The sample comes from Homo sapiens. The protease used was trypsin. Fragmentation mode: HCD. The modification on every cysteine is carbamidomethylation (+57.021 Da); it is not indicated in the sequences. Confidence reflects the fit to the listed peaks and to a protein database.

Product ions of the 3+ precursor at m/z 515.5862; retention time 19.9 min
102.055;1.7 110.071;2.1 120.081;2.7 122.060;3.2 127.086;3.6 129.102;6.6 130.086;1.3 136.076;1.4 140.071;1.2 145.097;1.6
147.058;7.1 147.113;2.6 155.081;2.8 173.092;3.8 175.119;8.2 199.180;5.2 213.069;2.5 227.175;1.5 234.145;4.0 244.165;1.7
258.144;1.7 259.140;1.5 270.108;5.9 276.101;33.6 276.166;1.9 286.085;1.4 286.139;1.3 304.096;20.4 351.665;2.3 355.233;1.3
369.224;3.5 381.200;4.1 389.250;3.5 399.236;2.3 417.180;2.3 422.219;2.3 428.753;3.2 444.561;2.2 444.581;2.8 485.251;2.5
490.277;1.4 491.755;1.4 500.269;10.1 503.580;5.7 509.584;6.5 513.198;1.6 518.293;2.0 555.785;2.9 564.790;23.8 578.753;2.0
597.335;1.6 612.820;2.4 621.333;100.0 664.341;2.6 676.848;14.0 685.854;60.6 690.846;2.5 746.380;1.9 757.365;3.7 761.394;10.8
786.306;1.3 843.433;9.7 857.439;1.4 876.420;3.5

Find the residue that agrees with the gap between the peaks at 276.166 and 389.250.
Difference 113.084, in line with leucine or isoleucine (L/I) (residue mass 113.084).

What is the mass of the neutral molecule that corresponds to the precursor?
1543.737 Da [(m/z − 1.00728) × 3].

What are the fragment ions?
mz,ion
102.055,imm. E
127.086,internal PG-CO
147.058,a1
155.081,internal PG
175.119,y1
259.140,y2-NH3
276.101,a2
276.166,y2
286.085,b2-H2O
304.096,b2
351.665,b5++
389.250,y3
399.236,internal LER
417.180,b3
422.219,y8++
491.755,y9-NH3++
500.269,y9++
509.584,prec-H2O+++
518.293,y4
555.785,y10-H2O++
564.790,y10++
578.753,b10++
612.820,y11-NH3++
621.333,y11++
676.848,y12-H2O++
685.854,y12++
746.380,y7
843.433,y8

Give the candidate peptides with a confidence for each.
{"[Carbamyl]-MELERPGGNEITR": "99%"}

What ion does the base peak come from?
m/z 621.333 corresponds to y11++, i.e. the last 11 residues (LERPGGNEITR), charge 2+.

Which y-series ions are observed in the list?
y1, y2, y3, y4, y7, y8, y9, y10, y11 and y12.

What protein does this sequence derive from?
Fibrinogen alpha chain (FGA, P02671), residues 259 to 271.